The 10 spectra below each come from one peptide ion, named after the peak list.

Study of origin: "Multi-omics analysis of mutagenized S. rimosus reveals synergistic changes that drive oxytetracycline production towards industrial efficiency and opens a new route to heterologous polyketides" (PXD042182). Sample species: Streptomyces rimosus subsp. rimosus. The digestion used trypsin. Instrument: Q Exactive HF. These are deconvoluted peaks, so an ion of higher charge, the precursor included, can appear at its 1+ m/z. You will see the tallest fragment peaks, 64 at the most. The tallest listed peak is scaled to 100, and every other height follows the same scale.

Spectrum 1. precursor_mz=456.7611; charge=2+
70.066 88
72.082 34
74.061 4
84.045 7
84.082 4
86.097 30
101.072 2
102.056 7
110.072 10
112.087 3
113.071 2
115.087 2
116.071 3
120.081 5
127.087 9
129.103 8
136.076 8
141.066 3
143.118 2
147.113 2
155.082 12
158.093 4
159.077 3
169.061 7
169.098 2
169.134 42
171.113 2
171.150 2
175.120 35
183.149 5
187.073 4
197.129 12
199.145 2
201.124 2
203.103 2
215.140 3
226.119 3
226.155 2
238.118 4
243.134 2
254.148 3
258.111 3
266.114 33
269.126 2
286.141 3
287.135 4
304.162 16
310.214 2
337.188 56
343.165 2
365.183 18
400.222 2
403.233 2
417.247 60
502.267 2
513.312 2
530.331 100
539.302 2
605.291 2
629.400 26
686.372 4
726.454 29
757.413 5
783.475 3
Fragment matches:
175.12  y(1) +R
304.16  y(2) +E
417.25  y(3) +L
530.33  y(4) +L
629.40  y(5) +V
726.45  y(6) +P
783.48  y(7) +G
187.07  b(2) +EG
158.09  y(1)-NH3
287.14  y(2)-NH3
400.22  y(3)-NH3
169.06  b(2)-H2O
266.11  b(3)-H2O
365.18  b(4)-H2O
102.06  a(1)
159.08  a(2)
127.09  int GP-CO
155.08  int GP
169.13  int PV-CO
197.13  int PV
215.14  int LE-CO
243.13  int LE
310.21  int PVL
70.07  Imm-P
72.08  Imm-V
84.05  Imm-E-H2O
86.10  Imm-L/I
112.09  Imm-R-NH3
First choice: EGPVLLER
Posterior probability: 99%

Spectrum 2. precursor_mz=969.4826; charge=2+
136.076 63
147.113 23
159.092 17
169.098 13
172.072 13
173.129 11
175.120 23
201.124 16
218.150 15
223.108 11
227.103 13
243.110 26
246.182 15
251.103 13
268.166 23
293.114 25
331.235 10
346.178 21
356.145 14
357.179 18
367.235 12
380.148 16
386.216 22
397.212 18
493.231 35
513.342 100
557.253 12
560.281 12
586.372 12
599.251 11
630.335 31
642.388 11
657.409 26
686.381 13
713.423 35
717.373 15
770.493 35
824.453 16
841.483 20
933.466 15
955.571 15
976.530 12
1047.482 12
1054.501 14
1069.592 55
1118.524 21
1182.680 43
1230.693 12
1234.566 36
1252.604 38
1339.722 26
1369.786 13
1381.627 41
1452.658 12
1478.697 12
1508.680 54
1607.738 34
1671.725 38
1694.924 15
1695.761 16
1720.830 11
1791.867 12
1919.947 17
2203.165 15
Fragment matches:
147.11  y(1) +K
218.15  y(2) +A
331.24  y(3) +L
1339.72  y(12)
599.25  b(5)
1054.50  b(9)
1252.60  b(11) +PT
1478.70  b(13) +PE
1607.74  b(14) +E
1720.83  b(15) +L
1791.87  b(16) +A
201.12  y(2)-NH3
First choice: [Gln->pyro-Glu]-QMLQDLGREPTPEELAK
Posterior probability: 90%

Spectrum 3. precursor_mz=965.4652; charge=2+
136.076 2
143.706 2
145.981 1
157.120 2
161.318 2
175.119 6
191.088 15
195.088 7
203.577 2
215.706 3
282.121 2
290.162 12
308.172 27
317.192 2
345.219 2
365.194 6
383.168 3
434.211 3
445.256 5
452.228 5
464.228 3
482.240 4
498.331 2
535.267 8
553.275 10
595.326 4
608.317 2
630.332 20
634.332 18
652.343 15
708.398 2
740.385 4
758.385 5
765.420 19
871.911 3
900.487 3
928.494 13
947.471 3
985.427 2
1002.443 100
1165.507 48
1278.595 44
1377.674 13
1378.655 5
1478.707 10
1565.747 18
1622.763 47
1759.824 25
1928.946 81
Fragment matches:
175.12  y(1) +R
317.19  y(3) +AA
445.26  y(4) +Q
630.33  y(6) +AN
1002.44  y(9) +PC[Carbamidomethyl]D
1165.51  y(10) +Y
1278.60  y(11) +L
1377.67  y(12) +V
1478.71  y(13) +T
1565.75  y(14) +S
1622.76  y(15) +G
1759.82  y(16) +H
308.17  b(3) +AVH
365.19  b(4) +G
452.23  b(5) +S
553.28  b(6) +T
652.34  b(7) +V
765.42  b(8) +L
928.49  b(9) +Y
985.43  y(9)-NH3
871.91  y(16)-NH3^2+
290.16  b(3)-H2O
434.21  b(5)-H2O
535.27  b(6)-H2O
634.33  b(7)-H2O
195.09  int HG
282.12  int HGS
383.17  int HGST
136.08  Imm-Y
First choice: AVHGSTVLYPC[Carbamidomethyl]DANQAAR
Posterior probability: 99%

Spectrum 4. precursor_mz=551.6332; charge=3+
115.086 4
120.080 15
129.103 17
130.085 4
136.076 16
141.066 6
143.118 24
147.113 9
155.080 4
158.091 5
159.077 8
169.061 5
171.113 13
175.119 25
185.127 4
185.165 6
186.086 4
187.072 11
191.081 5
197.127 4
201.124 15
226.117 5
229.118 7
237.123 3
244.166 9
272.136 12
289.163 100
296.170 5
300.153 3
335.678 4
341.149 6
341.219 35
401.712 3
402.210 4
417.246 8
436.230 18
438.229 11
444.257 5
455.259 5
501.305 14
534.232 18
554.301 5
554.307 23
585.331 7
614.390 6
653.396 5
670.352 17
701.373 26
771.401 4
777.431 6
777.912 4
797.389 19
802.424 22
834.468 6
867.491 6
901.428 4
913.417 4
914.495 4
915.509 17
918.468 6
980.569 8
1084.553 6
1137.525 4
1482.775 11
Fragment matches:
147.11  y(1) +K
244.17  y(2) +P
341.22  y(3) +P
455.26  y(4) +N
653.40  y(6) +VV
867.49  y(8) +DV
980.57  y(9) +L
1482.78  y(14)
171.11  b(2) +VA
901.43  b(9)
129.10  y(1)-H2O
130.09  y(1)-NH3
438.23  y(4)-NH3
143.12  a(2)
First choice: VASDDGKLDVVVNPPK
Posterior probability: 99%

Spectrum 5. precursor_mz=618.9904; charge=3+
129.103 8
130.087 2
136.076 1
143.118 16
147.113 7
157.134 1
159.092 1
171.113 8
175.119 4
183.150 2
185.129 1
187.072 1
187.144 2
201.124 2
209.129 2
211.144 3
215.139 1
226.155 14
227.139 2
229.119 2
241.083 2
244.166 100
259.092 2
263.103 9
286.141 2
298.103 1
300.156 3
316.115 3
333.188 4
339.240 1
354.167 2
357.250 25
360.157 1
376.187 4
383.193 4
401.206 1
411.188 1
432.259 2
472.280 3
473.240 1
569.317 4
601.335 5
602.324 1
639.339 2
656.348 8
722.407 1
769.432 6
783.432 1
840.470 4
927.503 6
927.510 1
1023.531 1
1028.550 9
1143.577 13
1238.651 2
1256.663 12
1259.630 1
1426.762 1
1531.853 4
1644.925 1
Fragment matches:
175.12  y(1) +R
333.19  y(3) +GT
432.26  y(4) +V
569.32  y(5) +H
656.35  y(6) +S
769.43  y(7) +L
840.47  y(8) +A
927.50  y(9) +S
1028.55  y(10) +T
1143.58  y(11) +D
1256.66  y(12) +L
1426.76  y(14) +GI
171.11  b(2) +AV
300.16  b(3) +E
1238.65  y(12)-H2O
411.19  b(4)-H2O
143.12  a(2)
298.10  int EEG-H2O
316.12  int EEG
First choice: AVEEGILDTSALSHVGTR
Posterior probability: 99%

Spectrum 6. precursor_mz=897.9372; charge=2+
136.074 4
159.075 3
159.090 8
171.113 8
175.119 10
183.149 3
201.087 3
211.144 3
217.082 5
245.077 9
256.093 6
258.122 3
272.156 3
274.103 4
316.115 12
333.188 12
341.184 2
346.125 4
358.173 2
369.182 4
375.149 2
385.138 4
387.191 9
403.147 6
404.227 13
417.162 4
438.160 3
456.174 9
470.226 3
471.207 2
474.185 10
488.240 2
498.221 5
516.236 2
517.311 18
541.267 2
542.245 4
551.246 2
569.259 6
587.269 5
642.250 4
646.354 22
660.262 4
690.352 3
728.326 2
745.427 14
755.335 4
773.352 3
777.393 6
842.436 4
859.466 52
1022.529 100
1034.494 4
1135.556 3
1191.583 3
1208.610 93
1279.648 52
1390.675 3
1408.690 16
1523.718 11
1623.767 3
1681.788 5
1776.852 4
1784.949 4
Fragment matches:
175.12  y(1) +R
333.19  y(3) +GT
404.23  y(4) +A
517.31  y(5) +L
646.35  y(6) +E
745.43  y(7) +V
859.47  y(8) +N
1022.53  y(9) +Y
1208.61  y(10) +W
1279.65  y(11) +A
1408.69  y(12) +E
1523.72  y(13) +D
1681.79  y(15) +GT
171.11  b(2) +IG
387.19  b(4) +TD
516.24  b(5) +E
587.27  b(6) +A
773.35  b(7) +W
842.44  y(8)-NH3
1191.58  y(10)-NH3
1390.68  y(12)-H2O
369.18  b(4)-H2O
498.22  b(5)-H2O
569.26  b(6)-H2O
755.34  b(7)-H2O
488.24  a(5)
159.08  int GT
201.09  int EA
217.08  int TD
245.08  int DE
256.09  int GTD-H2O
274.10  int GTD
316.12  int DEA
346.13  int TDE
403.15  int GTDE
417.16  int TDEA
136.07  Imm-Y
159.09  Imm-W
First choice: IGTDEAWYNVELAGTR
Posterior probability: 99%

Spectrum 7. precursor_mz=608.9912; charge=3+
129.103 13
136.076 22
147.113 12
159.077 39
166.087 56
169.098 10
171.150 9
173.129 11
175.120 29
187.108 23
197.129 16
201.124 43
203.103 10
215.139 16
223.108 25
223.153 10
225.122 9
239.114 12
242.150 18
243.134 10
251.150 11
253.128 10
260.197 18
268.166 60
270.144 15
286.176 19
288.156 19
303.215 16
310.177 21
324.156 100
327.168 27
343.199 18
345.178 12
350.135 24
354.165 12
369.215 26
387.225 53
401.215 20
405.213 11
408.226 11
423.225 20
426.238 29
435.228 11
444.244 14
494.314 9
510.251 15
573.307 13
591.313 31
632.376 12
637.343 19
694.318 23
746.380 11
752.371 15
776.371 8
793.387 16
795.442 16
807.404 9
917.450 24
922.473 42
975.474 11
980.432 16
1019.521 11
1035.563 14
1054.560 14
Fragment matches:
175.12  y(1) +R
303.22  y(2) +K
632.38  y(5) +LTD
795.44  y(6) +Y
746.38  b(6)
917.45  b(8) +GN
401.22  y(3)-NH3
136.08  Imm-Y
First choice: VRDEVFGNLYLTDKR
Posterior probability: 90%

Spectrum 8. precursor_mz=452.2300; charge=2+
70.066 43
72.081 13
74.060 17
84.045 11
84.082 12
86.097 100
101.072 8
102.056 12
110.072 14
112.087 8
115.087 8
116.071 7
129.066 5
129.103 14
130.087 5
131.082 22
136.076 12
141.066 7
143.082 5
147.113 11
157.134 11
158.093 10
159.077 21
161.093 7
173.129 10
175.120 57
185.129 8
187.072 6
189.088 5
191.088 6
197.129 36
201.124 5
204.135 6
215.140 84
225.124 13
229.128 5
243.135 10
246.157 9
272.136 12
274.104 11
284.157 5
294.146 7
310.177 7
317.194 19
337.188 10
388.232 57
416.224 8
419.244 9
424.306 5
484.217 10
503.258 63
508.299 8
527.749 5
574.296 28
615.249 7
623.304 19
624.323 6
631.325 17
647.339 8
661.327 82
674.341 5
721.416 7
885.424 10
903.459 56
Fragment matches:
175.12  y(1) +R
246.16  y(2) +A
317.19  y(3) +A
388.23  y(4) +A
503.26  y(5) +D
574.30  y(6) +A
661.33  y(7) +S
243.14  b(2) +EL
158.09  y(1)-NH3
229.13  y(2)-NH3
225.12  b(2)-H2O
102.06  a(1)
215.14  a(2)
903.46  p
115.09  int AA-CO
131.08  int SA-CO
141.07  int SA-H2O
143.08  int AA
159.08  int SA
173.13  int LS-CO
187.07  int AD
201.12  int LS
274.10  int SAD
84.05  Imm-E-H2O
86.10  Imm-L/I
112.09  Imm-R-NH3
First choice: ELSADAAAR
Posterior probability: 99%

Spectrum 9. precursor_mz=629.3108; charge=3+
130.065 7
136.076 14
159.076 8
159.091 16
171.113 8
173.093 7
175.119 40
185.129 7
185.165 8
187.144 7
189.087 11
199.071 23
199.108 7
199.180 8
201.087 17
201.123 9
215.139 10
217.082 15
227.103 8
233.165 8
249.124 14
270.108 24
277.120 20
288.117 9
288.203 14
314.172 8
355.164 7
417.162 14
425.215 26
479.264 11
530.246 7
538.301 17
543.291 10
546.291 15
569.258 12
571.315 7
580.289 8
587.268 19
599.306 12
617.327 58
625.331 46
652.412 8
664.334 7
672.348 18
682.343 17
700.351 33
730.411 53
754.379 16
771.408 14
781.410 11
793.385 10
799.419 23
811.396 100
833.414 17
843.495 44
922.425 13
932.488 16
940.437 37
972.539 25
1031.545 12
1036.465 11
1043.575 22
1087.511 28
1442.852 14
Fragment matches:
175.12  y(1) +R
425.22  y(3) +SY
538.30  y(4) +L
625.33  y(5) +S
754.38  y(6) +E
811.40  y(7) +G
940.44  y(8) +E
1087.51  y(9) +F
199.11  b(2) +TP
587.27  b(6)
700.35  b(7) +L
799.42  b(8) +V
793.39  y(7)-H2O
922.43  y(8)-H2O
569.26  b(6)-H2O
682.34  b(7)-H2O
781.41  b(8)-H2O
171.11  a(2)
173.09  int TA
185.13  int AL
189.09  int ST
199.07  int ES-H2O
201.12  int SL
217.08  int ES
227.10  int PE
249.12  int FE-CO
277.12  int FE
599.31  int PESTAL
136.08  Imm-Y
First choice: TPESTALVFEGESLSYR
Posterior probability: 99%

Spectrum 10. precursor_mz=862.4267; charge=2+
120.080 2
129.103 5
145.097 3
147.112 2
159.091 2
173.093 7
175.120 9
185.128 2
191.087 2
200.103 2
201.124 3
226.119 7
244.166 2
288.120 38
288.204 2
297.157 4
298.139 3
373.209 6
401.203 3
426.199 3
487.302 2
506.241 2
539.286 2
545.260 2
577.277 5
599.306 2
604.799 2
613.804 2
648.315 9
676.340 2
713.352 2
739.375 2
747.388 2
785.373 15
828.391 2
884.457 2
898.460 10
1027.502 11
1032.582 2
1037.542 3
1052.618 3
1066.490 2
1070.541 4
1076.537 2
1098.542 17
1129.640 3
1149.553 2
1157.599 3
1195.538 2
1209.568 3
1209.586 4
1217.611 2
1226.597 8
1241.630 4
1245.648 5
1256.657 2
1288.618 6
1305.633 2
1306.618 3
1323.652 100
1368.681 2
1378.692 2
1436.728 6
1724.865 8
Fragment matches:
175.12  y(1) +R
506.24  y(4) +MAE
577.28  y(5) +A
648.32  y(6) +A
785.37  y(7) +H
898.46  y(8) +L
1027.50  y(9) +E
1098.54  y(10) +A
1226.60  y(11) +Q
613.80  y(11)^2+
1323.65  y(12) +P
1436.73  y(13) +L
173.09  b(2) +TA
288.12  b(3) +D
401.20  b(4) +L
1076.54  b(10)
1209.57  y(11)-NH3
604.80  y(11)-H2O^2+
1305.63  y(12)-H2O
1306.62  y(12)-NH3
145.10  a(2)
373.21  a(4)
200.10  int QA
226.12  int PQ
297.16  int PQA
426.20  int PQAE
539.29  int PQAEL
676.34  int PQAELH
First choice: TADLPQAELHAAMAER
Posterior probability: 99%